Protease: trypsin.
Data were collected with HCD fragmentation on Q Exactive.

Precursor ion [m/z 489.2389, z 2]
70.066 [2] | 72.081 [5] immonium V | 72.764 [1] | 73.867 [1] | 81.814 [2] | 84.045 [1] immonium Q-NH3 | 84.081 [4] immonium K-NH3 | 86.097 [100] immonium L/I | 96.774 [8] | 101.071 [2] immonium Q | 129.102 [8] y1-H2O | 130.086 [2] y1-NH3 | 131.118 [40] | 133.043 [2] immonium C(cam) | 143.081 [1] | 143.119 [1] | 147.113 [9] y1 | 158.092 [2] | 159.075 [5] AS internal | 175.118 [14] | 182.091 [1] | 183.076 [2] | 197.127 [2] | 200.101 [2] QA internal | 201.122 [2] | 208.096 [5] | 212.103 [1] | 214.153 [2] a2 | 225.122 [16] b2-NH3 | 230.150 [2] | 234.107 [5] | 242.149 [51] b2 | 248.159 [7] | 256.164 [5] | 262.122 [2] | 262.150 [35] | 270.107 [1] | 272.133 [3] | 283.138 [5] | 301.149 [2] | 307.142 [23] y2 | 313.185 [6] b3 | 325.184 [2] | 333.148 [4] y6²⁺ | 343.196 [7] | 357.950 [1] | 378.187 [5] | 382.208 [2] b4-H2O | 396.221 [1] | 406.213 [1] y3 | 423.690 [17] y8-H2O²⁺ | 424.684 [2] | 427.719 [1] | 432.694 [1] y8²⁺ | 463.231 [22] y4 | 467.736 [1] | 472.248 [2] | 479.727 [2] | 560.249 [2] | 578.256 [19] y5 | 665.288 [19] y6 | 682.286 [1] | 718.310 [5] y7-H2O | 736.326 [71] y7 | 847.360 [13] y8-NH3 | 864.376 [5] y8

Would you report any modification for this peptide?
Yes, the following: deamidation on N5 and carbamidomethylation on C8.

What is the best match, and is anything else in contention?
LQASN(deam)GVC(cam)K (confidence 99%)

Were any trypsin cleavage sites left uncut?
Zero.

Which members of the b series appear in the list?
b2 and b3.

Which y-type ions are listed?
y1, y2, y3, y4, y5, y6, y7 and y8.

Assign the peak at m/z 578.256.
The m/z 578.256 peak is y5, meaning the last 5 residues (NGVCK), charge 1+.